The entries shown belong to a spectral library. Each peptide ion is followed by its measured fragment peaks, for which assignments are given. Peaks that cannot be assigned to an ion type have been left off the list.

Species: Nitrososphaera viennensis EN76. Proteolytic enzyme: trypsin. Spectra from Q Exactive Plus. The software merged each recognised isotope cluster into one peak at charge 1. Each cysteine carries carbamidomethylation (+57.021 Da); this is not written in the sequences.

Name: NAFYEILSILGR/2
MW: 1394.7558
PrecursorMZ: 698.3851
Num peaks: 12
120.081 999 immonium F
136.075 110 immonium Y
158.092 636 a2
186.087 254 b2
315.140 105 b3-18
333.155 859 b3
545.341 286 y5
658.420 575 y6
771.505 560 y7
900.545 522 y8
1063.601 786 y9
1210.668 611 y10
Probability: 0.99

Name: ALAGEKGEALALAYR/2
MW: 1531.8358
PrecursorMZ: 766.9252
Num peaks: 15
136.075 52 immonium Y
157.133 283 a2
175.119 40 y1
185.128 249 b2
256.166 46 b3
258.109 50 int(AGE)
409.221 40 y3
546.317 39 y10^2
593.341 108 y5
674.868 173 y13^2
963.526 636 y9
1091.612 192 y10
1277.667 98 y12
1348.703 69 y13
1532.836 999 parent
Probability: 0.99

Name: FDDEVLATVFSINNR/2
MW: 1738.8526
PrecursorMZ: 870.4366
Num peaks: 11
120.081 238 immonium F
245.078 95 int(DE)
378.128 114 b3
507.173 295 b4
603.321 91 y5
606.244 94 b5
750.389 440 y6
849.454 94 y7
950.494 449 y8
1021.542 999 y9
1134.634 865 y10
Probability: 0.99

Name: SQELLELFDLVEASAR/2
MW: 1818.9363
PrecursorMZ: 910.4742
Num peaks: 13
333.186 163 y3
345.139 644 b3
404.227 70 y4
458.225 384 b4
533.268 152 y5
571.311 89 b5
632.342 78 y6
745.427 137 y7
860.445 344 y8
1007.516 953 y9
1120.598 617 y10
1249.638 999 y11
1362.726 486 y12
Probability: 0.99

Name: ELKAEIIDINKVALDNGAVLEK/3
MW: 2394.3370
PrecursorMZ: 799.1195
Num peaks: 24
172.072 43 int(NG)
201.125 45 int(ID-28)
215.139 323 a2
229.119 58 int(ID)
243.145 122 int(NK)
258.145 106 y2-18
276.155 124 y2
343.160 44 int(DIN)
389.241 341 y3
424.255 88 b4-18
442.266 79 b4
488.308 85 y4
553.297 112 b5-18
571.307 115 b5
684.392 203 b6
730.409 87 y7
779.472 51 b7-18
793.448 44 parent-17^3
845.428 220 y8
912.502 168 b8
958.517 392 y9
1013.063 211 y19^2
1029.557 999 y10
1128.624 545 y11
Probability: 0.99